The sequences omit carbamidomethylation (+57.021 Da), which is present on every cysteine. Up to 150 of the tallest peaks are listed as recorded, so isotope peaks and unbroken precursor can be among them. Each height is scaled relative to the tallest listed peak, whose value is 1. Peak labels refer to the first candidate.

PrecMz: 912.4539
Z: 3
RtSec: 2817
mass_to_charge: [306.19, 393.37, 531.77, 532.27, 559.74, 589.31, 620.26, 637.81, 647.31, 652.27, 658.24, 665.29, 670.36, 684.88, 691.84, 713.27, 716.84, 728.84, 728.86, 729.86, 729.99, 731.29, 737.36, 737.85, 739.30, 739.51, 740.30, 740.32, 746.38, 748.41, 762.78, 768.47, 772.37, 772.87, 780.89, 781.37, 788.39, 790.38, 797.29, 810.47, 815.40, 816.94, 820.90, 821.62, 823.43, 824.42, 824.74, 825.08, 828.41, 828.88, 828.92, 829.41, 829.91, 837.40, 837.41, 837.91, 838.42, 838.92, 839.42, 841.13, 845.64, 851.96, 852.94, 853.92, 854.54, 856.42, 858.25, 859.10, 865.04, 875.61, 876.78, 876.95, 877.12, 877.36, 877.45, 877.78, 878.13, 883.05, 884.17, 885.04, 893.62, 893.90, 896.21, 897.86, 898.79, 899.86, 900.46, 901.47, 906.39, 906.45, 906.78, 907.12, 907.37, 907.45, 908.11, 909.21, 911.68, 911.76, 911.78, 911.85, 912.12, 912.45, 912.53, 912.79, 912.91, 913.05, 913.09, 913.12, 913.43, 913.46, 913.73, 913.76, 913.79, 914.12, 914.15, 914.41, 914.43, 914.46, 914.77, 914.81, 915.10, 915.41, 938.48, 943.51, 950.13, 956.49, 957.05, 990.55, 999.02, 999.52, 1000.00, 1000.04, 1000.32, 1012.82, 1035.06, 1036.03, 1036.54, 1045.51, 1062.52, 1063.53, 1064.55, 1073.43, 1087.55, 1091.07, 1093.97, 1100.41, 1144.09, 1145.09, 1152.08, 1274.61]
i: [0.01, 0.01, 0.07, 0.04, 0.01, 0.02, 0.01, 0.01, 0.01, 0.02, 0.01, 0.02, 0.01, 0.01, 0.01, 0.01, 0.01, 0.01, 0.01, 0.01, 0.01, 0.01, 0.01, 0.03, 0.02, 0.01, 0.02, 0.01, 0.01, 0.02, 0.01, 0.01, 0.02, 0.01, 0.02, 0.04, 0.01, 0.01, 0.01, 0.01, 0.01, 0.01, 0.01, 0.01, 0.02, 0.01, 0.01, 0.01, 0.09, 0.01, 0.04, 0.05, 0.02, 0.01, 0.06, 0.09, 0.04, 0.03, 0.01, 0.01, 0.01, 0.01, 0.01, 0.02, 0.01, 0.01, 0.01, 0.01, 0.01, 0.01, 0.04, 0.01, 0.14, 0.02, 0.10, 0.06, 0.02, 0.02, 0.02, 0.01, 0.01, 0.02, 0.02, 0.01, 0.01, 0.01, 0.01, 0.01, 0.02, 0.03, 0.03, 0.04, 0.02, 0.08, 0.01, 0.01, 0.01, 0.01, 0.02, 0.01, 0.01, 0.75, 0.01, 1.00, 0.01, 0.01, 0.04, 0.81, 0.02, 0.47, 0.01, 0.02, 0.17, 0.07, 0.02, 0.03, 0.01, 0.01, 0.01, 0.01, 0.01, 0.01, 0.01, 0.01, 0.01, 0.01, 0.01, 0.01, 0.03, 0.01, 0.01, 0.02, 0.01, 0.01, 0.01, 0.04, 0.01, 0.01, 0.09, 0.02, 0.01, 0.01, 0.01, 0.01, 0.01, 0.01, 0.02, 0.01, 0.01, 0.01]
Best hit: no confident match

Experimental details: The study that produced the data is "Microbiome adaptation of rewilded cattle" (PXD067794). Sample source (organism): Bos taurus. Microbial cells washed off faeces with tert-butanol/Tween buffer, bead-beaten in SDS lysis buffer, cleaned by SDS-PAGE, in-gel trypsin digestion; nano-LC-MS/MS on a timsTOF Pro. Experimental condition: material: feces; setting: rewilded free-ranging herd, forest and coastal foraging; extract: microbial cell protein, in-gel tryptic digest. The peptides come from proteins digested with trypsin. The measurements were made on timsTOF Pro.